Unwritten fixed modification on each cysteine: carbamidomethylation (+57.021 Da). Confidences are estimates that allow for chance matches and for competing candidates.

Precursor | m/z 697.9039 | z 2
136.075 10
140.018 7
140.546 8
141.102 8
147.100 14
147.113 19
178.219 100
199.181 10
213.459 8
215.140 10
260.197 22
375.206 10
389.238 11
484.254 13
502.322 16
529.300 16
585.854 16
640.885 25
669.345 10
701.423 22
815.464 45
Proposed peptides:
1. (-17.03)-QLLK(+114.04)NAQLELK - 99%
Mods: cyclisation to pyroglutamate on the N-terminus and a diglycine remnant of ubiquitin on K4 | Precursor mass error: +0.2 ppm | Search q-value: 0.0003 | Protein match: DnaJ homolog subfamily C member 7 (DNAJC7, Q99615) | Residues: 365-375 | Protein's organism: Homo sapiens | Precursor neutral mass: 1393.793 Da
Fragment ions:
136.075 10 unknown
140.018 7 unknown
140.546 8 unknown
141.102 8 unknown
147.100 14 unknown
147.113 19 y1
178.219 100 unknown
199.181 10 unknown
213.459 8 unknown
215.140 10 unknown
260.197 22 y2
375.206 10 unknown
389.238 11 y3
484.254 13 unknown
502.322 16 y4
529.300 16 y8++
585.854 16 y9++
640.885 25 unknown
669.345 10 unknown
701.423 22 y6
815.464 45 y7

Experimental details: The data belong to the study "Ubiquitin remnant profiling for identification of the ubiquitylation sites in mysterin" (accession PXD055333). Material from Homo sapiens was analysed. Recorded for this sample: strain: HEK293T; material: cells; genotype: mysterin ATPase mutant (K2426A/K2775A) overexpression; extract: K-ε-GG ubiquitin remnant peptide enrichment. Protein digestion was performed with trypsin. These are HCD spectra acquired on Orbitrap Fusion Lumos.